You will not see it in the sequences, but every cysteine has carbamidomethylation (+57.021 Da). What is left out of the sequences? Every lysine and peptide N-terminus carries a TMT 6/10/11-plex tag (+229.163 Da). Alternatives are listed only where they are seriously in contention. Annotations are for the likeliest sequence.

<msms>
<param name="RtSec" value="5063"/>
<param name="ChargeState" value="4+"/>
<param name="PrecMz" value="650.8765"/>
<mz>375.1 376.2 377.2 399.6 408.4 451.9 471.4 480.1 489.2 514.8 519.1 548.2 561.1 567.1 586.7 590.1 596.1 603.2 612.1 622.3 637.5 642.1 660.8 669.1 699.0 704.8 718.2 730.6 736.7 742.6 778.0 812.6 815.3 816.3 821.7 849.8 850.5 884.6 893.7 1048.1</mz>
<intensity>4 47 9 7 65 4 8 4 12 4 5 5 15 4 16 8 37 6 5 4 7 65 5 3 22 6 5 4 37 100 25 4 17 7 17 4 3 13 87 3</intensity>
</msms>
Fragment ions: 376.2 y1 +K, 489.2 y2 +I, 603.2 y3 +N, 718.2 y4 +D, 815.3 y5 +P, 408.4 y5++, 375.1 b5++, 742.6 b11++, 778.0 b12++ +A, 849.8 b14++ +SG, 893.7 b15++ +S, 821.7 y13++ or b13++, 377.2 y1 iso1, 816.3 y5 iso1
Peptide call: AVVLHPLLYTFASGSPDNIK (prob. 0.99)
Formula: C116[13C]8H196N26[15N]2O32 | Calculated monoisotopic mass: 2599.4780 Da | Precursor error: -0.4 ppm | Share of listed intensity explained: 58% | Protein: Pleiotropic regulator 1 (Plrg1, Q922V4) | Observed mass: 2599.477 Da

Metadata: Organism(s): Mus musculus. enzyme=trypsin. Which fragmentation method? CID. MS2 resolution: low (0.5 m/z tolerance).